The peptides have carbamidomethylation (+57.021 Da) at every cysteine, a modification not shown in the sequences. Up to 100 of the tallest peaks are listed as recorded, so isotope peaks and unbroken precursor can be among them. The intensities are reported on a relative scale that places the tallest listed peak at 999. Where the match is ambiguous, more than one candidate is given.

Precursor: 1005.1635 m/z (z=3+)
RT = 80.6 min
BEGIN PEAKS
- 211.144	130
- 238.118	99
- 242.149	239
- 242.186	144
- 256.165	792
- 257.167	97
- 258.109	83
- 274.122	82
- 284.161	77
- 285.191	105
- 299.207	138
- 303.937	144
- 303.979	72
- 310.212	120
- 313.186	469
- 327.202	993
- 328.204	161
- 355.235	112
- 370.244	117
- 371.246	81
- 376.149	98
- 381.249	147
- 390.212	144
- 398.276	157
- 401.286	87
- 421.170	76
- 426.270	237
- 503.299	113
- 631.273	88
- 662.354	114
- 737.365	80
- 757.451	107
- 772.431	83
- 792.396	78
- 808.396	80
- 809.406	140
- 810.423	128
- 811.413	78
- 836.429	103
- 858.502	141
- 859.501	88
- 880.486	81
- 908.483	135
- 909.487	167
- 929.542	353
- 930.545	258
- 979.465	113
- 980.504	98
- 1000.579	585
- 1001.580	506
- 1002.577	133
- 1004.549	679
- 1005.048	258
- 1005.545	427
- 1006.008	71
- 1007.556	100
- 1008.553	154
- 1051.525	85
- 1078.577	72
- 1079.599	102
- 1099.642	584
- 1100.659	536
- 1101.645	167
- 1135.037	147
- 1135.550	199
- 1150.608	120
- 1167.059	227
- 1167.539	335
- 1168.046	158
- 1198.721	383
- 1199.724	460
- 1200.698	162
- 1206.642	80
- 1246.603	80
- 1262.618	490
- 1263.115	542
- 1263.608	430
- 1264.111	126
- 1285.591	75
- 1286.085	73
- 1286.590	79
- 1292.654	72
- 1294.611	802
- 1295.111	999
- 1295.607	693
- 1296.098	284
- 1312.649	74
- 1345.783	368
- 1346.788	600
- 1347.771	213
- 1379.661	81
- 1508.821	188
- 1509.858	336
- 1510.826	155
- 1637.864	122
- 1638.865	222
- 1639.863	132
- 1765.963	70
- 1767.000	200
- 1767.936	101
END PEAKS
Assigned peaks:
m/z 390.212: y3
m/z 503.299: y4
m/z 836.429: y7
m/z 792.396: y13++
m/z 979.465: y16++
m/z 1167.059: y19++
m/z 1294.611: y22++
m/z 1379.661: y24++
m/z 256.165: b3
m/z 327.202: b4
m/z 426.270: b5
m/z 1312.649: b24++
m/z 772.431: y7-CH4SO
m/z 1285.591: y22-H2O++
m/z 299.207: a4
m/z 398.276: a5
m/z 284.161: internal VPS
m/z 355.235: internal AIAV
m/z 376.149: internal PYD
m/z 381.249: internal IAVP
m/z 631.273: internal PSAPYD
m/z 257.167: b3 isotope
m/z 328.204: b4 isotope
m/z 1286.085: y22-H2O++ isotope
m/z 1286.590: y22-H2O++ 2nd isotope
m/z 1295.111: y22++ isotope
m/z 1295.607: y22++ 2nd isotope
m/z 1296.098: y22++ 3rd isotope
Candidates, best first:
1) AAIAVPSAPYDITCLESFRDSM[Oxidation]VLGWK	0.90
Monoisotopic mass: 3012.4725 Da
Precursor mass error: -1.3 ppm
Backbone bonds with an ion: 9 of 26
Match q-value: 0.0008
Precursor neutral mass: 3012.469 Da
Order taken from the database: A1-I3, P6-A8, P9-D11, I12-C14, L15-D20, S21-V23, G25-K27
Looks chimeric with: LKQEYFVVAATLQDIIR (2+, m/z 1004.07): b2 242.186, b3 370.244, y3 401.286, y6 757.451, y7 858.502, b7 908.483, y8 929.542, y9 1000.579, b8 1007.556, y10 1099.642, y12 1345.783

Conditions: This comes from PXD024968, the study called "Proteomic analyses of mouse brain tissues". In terms of species, the sample is from Mus musculus. Tissue proteins run briefly into an SDS-PAGE gel, single band excised, trypsin digested; label-free shotgun LC-MS/MS on a Q Exactive HF; Mascot search against mouse SwissProt. Enzyme used for proteolysis: trypsin. Spectra were acquired by HCD fragmentation; the instrument was Q Exactive HF.